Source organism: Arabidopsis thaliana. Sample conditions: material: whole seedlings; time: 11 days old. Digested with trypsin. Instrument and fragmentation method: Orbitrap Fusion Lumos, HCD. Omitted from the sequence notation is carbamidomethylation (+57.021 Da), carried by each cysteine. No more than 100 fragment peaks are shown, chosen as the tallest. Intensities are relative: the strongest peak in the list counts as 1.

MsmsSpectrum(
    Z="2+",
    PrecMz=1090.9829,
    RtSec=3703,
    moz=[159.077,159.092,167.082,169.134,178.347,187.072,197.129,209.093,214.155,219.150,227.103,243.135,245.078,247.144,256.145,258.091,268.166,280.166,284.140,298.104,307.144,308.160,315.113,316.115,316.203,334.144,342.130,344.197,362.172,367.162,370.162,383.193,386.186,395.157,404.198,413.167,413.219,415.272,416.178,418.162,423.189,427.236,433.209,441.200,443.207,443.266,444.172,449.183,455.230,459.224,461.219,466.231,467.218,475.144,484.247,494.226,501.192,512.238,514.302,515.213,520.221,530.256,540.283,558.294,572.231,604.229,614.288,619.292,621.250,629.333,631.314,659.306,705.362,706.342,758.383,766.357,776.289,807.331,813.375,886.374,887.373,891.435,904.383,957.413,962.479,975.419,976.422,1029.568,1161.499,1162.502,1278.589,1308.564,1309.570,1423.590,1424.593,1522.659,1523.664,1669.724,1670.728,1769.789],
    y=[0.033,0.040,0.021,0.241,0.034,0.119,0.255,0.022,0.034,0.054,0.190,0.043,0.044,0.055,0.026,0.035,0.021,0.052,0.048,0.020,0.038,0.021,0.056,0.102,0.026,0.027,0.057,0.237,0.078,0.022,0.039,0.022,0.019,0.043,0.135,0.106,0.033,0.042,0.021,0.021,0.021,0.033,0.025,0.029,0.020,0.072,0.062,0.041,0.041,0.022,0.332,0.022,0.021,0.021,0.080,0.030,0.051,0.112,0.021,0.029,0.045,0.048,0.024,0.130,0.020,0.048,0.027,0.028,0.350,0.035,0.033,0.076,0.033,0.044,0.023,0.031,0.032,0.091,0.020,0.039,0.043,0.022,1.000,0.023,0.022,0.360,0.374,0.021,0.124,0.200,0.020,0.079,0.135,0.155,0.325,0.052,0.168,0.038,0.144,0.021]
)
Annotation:
159.08  a2
159.09  immonium W
169.13  int PV-CO
187.07  b2
197.13  int PV
209.09  int EP-H2O
219.15  int VF-CO
227.10  int EP
245.08  int DE
247.14  int VF
256.15  int PW-CO
258.09  int PC
284.14  int PW
298.10  b3-H2O
307.14  y2
315.11  int CGP
316.12  b3
342.13  int DEP
344.20  int PVF
362.17  int FVD
386.19  y3-H2O
395.16  b4-H2O
404.20  y3
413.17  b4
441.20  int DEPV
443.21  y4-H2O
443.27  int PVFV
444.17  int PWC
449.18  int DFW
461.22  y4
475.14  int CGPC
494.23  b5-H2O
501.19  int PWCG
512.24  b5
520.22  int DFWA
558.29  int PVFVD
604.23  y5-NH3
621.25  y5
631.31  a6
659.31  b6
705.36  int PVFVDF
807.33  y6
904.38  y7
975.42  y8
976.42  y8 isotope
1161.50  y9
1308.56  y10
1423.59  y11
1522.66  y12
1669.72  y13
Candidate: ADEPVFVDFWAPWCGPCK
Certainty: 0.99
Molecular formula: C102H137N23O27S2 | Monoisotopic mass: 2179.9496 Da | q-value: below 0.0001 | Order taken from the database: A1-D2, C17-K18